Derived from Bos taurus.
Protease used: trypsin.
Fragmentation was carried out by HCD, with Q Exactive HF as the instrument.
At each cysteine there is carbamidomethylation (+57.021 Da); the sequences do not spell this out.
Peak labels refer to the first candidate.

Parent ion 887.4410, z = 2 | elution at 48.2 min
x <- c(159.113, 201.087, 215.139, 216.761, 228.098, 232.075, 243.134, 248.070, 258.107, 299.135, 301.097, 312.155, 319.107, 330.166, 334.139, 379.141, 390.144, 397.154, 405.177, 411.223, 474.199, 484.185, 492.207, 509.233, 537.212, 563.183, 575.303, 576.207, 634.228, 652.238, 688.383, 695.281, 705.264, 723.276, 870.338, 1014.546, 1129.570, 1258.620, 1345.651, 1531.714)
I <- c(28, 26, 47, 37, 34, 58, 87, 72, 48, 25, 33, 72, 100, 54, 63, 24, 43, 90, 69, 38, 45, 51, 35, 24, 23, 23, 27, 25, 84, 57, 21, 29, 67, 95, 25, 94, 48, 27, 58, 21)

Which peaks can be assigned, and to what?
a2 215.139
b2 243.134
b3-H2O 312.155
b3 330.166
b4-H2O 411.223
y5 575.303
y6 688.383
y9 1014.546
y10 1129.570
y11 1258.620
y12 1345.651

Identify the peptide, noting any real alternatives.
LESVSEDPTQLAEVEK
Reliability: confident

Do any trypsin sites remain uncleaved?
Missed cleavages: none.

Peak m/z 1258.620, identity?
m/z 1258.620 is identified as y11, representing the last 11 residues (EDPTQLAEVEK), charge 1+.

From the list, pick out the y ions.
y5, y6, y9, y10, y11 and y12.